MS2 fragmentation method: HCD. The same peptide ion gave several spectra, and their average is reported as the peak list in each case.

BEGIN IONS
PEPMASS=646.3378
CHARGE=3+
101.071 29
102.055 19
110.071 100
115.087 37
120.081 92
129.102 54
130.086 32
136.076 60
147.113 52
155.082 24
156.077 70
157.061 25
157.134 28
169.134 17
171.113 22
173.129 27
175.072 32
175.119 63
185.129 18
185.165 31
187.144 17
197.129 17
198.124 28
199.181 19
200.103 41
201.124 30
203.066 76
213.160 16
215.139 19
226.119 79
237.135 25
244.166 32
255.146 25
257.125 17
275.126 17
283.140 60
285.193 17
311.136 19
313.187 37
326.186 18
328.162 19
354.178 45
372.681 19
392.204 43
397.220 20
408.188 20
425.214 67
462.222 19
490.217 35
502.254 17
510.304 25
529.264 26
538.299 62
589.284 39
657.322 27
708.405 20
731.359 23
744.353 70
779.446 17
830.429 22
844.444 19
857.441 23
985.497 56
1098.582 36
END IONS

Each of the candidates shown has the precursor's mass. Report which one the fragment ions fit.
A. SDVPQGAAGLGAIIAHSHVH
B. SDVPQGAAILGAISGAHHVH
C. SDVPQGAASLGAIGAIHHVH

Answer: B
Matches (b and y ions) = 4 for A, 11 for B and 5 for C.

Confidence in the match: almost certain
Fragment ions:
101.07: immonium Q
110.07: immonium H
156.08: y1
175.07: a2
200.10: int GAA
203.07: b2
237.14: y2-H2O
255.15: y2
257.13: int QGA
283.14: int PQG
313.19: int GAAI
328.16: int QGAA
354.18: int PQGA
372.68: y7^2
392.20: y3
425.21: int PQGAA
529.26: y4
538.30: int PQGAAI
657.32: y6
744.35: y7
857.44: y8
985.50: y10
1098.58: y11